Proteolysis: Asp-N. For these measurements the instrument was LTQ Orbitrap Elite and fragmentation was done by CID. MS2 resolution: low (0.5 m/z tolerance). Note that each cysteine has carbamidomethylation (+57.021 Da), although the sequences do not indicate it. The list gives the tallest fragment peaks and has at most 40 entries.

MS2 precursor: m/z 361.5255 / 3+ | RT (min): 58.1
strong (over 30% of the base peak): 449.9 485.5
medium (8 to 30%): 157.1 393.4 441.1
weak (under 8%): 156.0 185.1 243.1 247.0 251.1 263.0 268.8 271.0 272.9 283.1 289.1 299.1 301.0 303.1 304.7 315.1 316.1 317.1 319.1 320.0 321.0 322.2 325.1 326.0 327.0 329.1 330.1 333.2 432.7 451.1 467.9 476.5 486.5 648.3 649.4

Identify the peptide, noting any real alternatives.
LALHEYISH, probability 0.99

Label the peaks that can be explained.
156.0 = y1, 157.1 = a2, 185.1 = b2, 243.1 = y2, 393.4 = y6++, 441.1 = y7-H2O++, 449.9 = y7++, 485.5 = y8++, 648.3 = y5, 649.4 = y5 iso1